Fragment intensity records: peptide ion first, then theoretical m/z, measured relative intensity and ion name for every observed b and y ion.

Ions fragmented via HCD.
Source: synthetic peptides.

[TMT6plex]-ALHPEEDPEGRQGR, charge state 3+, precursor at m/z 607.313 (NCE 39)
175.12 7 y1
276.18 2 b3++
287.16 14 y5++
301.21 9 b1
351.69 1 y6++
360.20 3 y3
389.23 3 b5++
400.21 100 y7++
414.29 18 b2
453.75 1 b6++
457.73 3 y8++
511.26 4 b7++
522.25 2 y9++
551.35 26 b3
573.32 2 y5
635.29 4 y11++
799.42 7 y7
823.41 1 b13++
906.49 2 b6
1021.52 10 b7

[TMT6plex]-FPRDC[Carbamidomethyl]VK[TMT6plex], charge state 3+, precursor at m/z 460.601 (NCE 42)
315.70 10 b3++
373.21 26 b4++
376.28 100 y1
377.24 69 b1
453.23 6 b5++
474.29 2 b2
475.34 31 y2
502.28 26 y6++
635.37 18 y3
745.42 4 b4
750.40 16 y4

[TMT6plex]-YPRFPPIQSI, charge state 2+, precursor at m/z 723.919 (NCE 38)
132.10 26 y1
219.13 32 y2
347.19 9 y3
393.23 98 b1
445.76 36 b5++
490.29 5 b2
494.28 63 b6++
550.83 44 b7++
557.33 8 y5
614.86 100 b8++
646.39 25 b3
654.38 76 y6
658.37 32 b9++
793.46 11 b4
801.45 5 y7
890.51 2 b5
957.55 2 y8
987.56 2 b6
1054.60 84 y9
1100.65 21 b7
1228.70 7 b8

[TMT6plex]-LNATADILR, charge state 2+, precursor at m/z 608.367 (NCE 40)
175.12 100 y1
288.20 10 y2
343.25 23 b1
401.29 69 y3
457.30 14 b2
516.31 3 y4
528.33 11 b3
629.38 8 b4
688.40 2 y6
700.42 5 b5
759.44 2 y7
815.45 32 b6
873.48 4 y8
928.53 3 b7

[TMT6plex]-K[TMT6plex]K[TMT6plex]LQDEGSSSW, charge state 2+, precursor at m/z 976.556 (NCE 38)
205.10 6 y1
292.13 5 y2
587.43 13 b1
650.93 100 b5++
715.45 16 b6++
743.96 11 b7++
831.00 8 b9++
874.51 8 b10++
944.69 2 b2
1057.77 2 b3
1300.86 3 b5
1365.68 3 y10

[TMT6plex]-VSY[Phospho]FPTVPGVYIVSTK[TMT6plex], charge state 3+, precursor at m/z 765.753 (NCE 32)
329.24 19 b1
376.28 53 y1
416.27 4 b2
477.32 34 y2
564.36 87 y3
596.86 48 y9++
646.39 7 y10++
659.30 10 b3
663.42 100 y4
776.51 33 y5
806.37 39 b4
939.57 34 y6
1004.47 18 b6
1103.54 63 b7
1192.71 22 y9
1356.68 4 b10

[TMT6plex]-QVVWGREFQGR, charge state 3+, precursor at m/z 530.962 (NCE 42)
120.08 16 immonium F
175.12 42 y1
232.14 15 y2
358.23 95 b1
360.20 11 y3
396.71 2 y6++
425.22 6 y7++
457.30 100 b2
478.29 11 b6++
507.27 29 y4
518.26 9 y8++
542.81 7 b7++
556.37 56 b3
567.79 9 y9++
616.34 5 b8++
617.33 14 y10++
636.31 24 y5
680.37 6 b9++
708.88 9 b10++
742.44 5 b4
799.47 4 b5
849.43 2 y7
1233.65 1 y10

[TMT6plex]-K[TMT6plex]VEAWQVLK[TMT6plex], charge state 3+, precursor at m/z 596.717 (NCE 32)
245.18 2 y2++
294.22 5 b1++
294.72 2 y3++
343.75 6 b2++
376.28 32 y1
408.27 40 b3++
443.79 36 b4++
451.79 1 y5++
489.36 56 y2
536.83 42 b5++
588.43 48 y3
600.86 100 b6++
601.36 48 y8++
650.39 50 b7++
686.50 1 b2
706.94 12 b8++
716.49 23 y4
886.58 8 b4
902.57 8 y5
973.60 8 y6
1072.66 5 b5
1102.65 2 y7
1200.71 3 b6
1201.71 3 y8
1299.78 2 b7

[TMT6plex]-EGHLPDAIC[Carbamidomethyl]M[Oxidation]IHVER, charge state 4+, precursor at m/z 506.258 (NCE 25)
175.12 4 y1
270.65 3 y4++
277.15 58 b3++
304.16 5 y2
333.69 34 b4++
359.21 1 b1
382.22 1 b5++
403.23 9 y3
416.23 4 b2
439.73 5 b6++
452.88 97 y11+++
475.25 4 b7++
480.72 7 y7++
490.58 9 y12+++
531.79 4 b8++
537.27 4 y8++
540.29 16 y4
540.60 1 b12+++
553.29 94 b3
572.78 16 y9++
611.81 3 b9++
630.30 17 y10++
653.37 4 y5
666.38 44 b4
678.82 100 y11++
685.33 2 b10++
735.37 3 y12++
800.41 3 y6
960.44 9 y7
1073.52 2 y8
1144.56 1 y9

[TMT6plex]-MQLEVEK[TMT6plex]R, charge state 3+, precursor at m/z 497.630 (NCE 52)
175.12 74 y1
266.69 20 y2++
361.21 79 b1
380.75 5 y4++
489.27 100 b2
532.38 4 y2
602.35 27 b3
731.40 26 b4
830.46 4 b5
889.53 2 y5
959.51 2 b6
1002.61 3 y6

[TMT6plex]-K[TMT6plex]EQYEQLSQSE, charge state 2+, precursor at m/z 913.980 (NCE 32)
148.06 5 y1
235.09 10 y2
363.15 4 y3
450.18 3 y4
563.27 1 y5
568.82 38 b5++
587.43 9 b1
632.85 100 b6++
689.39 48 b7++
716.47 8 b2
732.91 34 b8++
796.94 18 b9++
840.45 6 b10++
844.53 6 b3
1007.59 5 b4
1136.64 12 b5
1264.69 13 b6
1377.78 6 b7
1464.81 3 b8

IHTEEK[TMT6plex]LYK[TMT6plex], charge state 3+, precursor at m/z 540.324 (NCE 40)
251.15 83 b2
352.20 6 b3
376.28 44 y1
484.27 3 b6++
505.34 19 y4++
539.34 33 y2
540.82 37 b7++
569.87 31 y5++
634.39 36 y6++
652.42 20 y3
684.91 100 y7++
753.44 6 y8++
967.54 2 b6